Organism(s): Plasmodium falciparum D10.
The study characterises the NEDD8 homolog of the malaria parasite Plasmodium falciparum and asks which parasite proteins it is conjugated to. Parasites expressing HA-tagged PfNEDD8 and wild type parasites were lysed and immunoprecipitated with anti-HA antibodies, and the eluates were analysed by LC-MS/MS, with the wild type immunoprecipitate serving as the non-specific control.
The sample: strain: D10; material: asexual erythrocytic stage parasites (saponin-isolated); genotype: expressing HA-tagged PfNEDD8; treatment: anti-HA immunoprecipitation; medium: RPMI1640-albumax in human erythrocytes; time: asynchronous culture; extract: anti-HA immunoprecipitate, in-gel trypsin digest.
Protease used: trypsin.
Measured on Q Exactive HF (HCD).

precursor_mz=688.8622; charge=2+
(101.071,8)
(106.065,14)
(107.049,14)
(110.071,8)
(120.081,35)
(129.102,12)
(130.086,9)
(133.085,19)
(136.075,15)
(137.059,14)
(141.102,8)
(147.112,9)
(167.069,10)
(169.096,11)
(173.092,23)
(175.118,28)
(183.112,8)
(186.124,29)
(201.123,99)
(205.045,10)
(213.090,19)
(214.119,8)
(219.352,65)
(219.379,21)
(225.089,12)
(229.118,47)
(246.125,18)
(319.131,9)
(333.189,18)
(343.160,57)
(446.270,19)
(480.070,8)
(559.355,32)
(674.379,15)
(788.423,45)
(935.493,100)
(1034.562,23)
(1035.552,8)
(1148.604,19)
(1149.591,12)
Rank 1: DLNVFNDILSAR - almost certain
PTMs: none | Theoretical neutral mass: 1375.7096 Da | Explained intensity: 61% | Bond coverage: 9 of 11 | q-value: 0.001
Annotation: 175.118 -> y1; 333.189 -> y3; 446.270 -> y4; 559.355 -> y5; 674.379 -> y6; 788.423 -> y7; 935.493 -> y8; 1034.562 -> y9; 1148.604 -> y10; 229.118 -> b2; 343.160 -> b3; 201.123 -> a2; 186.124 -> internal NV-CO; 214.119 -> internal NV; 120.081 -> imm F